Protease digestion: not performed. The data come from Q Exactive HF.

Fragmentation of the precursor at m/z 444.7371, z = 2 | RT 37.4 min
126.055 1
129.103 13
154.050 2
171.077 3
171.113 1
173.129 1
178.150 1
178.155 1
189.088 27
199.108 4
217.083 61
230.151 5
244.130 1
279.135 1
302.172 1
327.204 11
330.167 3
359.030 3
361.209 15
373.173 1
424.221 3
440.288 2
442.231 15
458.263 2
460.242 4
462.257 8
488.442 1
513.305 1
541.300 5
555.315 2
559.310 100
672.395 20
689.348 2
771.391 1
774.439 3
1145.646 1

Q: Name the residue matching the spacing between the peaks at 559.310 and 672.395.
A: A gap of 113.085 fits leucine or isoleucine (L/I), residue mass 113.084.

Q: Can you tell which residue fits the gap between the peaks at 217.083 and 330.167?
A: They sit 113.084 apart, and that matches leucine or isoleucine (L/I) (residue mass 113.084).

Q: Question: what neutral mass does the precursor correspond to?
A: Mass (neutral) 887.460 Da, computed as (m/z − 1.00728) × 2.

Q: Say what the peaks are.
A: {"PT-CO internal": 171.113, "a2": 189.088, "PT internal": 199.108, "b2": 217.083, "TK internal": 230.151, "KD internal": 244.130, "a3": 302.172, "PTK internal": 327.204, "b3": 330.167, "y3": 361.209, "IPTK internal": 440.288, "PTKD internal": 442.231, "y4": 462.257, "y5-H2O": 541.300, "y5": 559.310, "y6": 672.395, "b7": 771.391}

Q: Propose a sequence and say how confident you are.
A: SEIPTKDV
Estimated probability: 99%

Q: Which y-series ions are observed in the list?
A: y3, y4, y5 and y6.

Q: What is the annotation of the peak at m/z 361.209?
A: For m/z 361.209, the assignment is y3: the last 3 residues (KDV), charge 1+.